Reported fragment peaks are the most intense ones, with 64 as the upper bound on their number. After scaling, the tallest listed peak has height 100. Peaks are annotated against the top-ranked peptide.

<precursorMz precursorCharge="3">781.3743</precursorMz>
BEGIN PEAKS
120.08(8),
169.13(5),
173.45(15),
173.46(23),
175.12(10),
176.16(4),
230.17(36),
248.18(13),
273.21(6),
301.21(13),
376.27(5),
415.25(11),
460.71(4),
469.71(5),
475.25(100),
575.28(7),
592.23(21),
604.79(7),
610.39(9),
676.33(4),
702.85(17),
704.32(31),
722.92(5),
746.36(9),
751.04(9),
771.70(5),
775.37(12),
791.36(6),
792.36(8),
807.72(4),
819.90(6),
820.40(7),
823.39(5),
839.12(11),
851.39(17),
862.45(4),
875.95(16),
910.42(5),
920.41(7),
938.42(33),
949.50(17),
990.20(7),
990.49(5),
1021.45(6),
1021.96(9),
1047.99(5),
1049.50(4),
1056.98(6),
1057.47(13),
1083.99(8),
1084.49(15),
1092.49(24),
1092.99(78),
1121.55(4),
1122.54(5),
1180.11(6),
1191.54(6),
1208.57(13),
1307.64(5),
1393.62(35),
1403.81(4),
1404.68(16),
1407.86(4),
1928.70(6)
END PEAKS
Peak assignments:
| m/z | ion |
|---|---|
| 175.12 | y1 |
| 592.23 | y4 |
| 949.50 | y5 |
| 475.25 | y5(2+) |
| 1121.55 | y7 |
| 1208.57 | y8 |
| 604.79 | y8(2+) |
| 1307.64 | y9 |
| 1404.68 | y10 |
| 702.85 | y10(2+) |
| 746.36 | y11(2+) |
| 819.90 | y12(2+) |
| 1021.45 | y15(2+) |
| 301.21 | b1 |
| 415.25 | b2 |
| 575.28 | b3 |
| 704.32 | b4 |
| 851.39 | b5 |
| 938.42 | b6 |
| 1393.62 | b11 |
| 875.95 | b12(2+) |
| 1084.49 | b15(2+) |
| 1191.54 | y8-NH3 |
| 920.41 | b6-H2O |
| 273.21 | a1 |
| 676.33 | a4 |
| 823.39 | a5 |
| 910.42 | a6 |
| 775.37 | precursor-H2O(3+) |
| 120.08 | imm F |
| 230.17 | intact tag |
| 820.40 | y12(2+) M+1 |
| 1021.96 | y15(2+) M+1 |
Call: (tmt)-ANC(cam)EFSPVSGDK(tmt)PC(cam)C(cam)R (very strong)
Mods: a TMT 6/10/11-plex tag on the N-terminus, carbamidomethylation on C3, a TMT 6/10/11-plex tag on K12, carbamidomethylation on C14 and carbamidomethylation on C15 | Matched intensity: 62% | Bonds covered: 12 of 15 | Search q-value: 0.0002 | Organism: Homo sapiens | Neutral mass: 2341.101 Da | Stretches of unproven order: G10-D11, P13-C15

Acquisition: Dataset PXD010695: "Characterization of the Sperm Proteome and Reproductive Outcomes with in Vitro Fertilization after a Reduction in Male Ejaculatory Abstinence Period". The sample was sourced from Homo sapiens. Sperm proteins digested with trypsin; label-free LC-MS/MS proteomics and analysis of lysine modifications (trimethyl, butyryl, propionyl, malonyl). Sample conditions: material: sperm from semen; clinical group: normal. Proteolysis: trypsin. Instrument and fragmentation method: Orbitrap Fusion, HCD.